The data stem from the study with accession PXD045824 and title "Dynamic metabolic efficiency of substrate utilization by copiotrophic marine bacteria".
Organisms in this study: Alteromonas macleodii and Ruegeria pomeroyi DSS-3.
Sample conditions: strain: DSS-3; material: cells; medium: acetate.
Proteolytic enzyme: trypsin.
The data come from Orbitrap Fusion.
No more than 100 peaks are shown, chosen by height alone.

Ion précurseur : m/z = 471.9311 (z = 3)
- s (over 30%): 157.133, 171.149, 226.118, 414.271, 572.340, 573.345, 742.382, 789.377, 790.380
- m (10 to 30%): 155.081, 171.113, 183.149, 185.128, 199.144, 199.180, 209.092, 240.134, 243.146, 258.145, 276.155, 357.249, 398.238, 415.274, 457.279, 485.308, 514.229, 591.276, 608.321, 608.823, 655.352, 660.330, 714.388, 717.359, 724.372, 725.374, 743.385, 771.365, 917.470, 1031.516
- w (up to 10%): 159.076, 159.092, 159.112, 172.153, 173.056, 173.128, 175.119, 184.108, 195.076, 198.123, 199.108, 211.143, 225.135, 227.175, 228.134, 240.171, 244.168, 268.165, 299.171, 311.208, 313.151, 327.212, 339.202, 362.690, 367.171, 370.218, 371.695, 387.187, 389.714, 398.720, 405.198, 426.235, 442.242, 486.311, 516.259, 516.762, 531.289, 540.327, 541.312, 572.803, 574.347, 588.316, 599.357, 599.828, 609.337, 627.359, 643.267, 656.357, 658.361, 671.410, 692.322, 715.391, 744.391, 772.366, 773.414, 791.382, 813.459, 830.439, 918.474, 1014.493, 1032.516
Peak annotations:
159.092: immonium W
171.149: a(2)
172.153: a(2) M+1
199.144: b(2)
258.145: y(2)-H2O
276.155: y(2)
299.171: int ALN
387.187: y(3)-H2O
398.238: int VALN
405.198: y(3)
514.229: int PTWE
516.259: y(8)(2+)
516.762: y(8)(2+) M+1
572.803: y(9)(2+)
591.276: y(4)
608.321: y(10)(2+)
608.823: y(10)(2+) M+1
643.267: int PTWEE
692.322: y(5)
771.365: y(6)-H2O
772.366: y(6)-H2O M+1
789.377: y(6)
790.380: y(6) M+1
791.382: y(6) M+2
917.470: y(7)
918.474: y(7) M+1
1014.493: y(8)-NH3
1031.516: y(8)
1032.516: y(8) M+1
Call: VVALNKPTWEEK (99%)
Modifications: none
Calculated monoisotopic mass: 1412.7664 Da
Mass error: +3.6 ppm
Share of listed intensity explained: 37%
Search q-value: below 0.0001
Taxon: Ruegeria pomeroyi
Observed mass: 1412.771 Da
Residues whose order the peaks leave open: E11-K12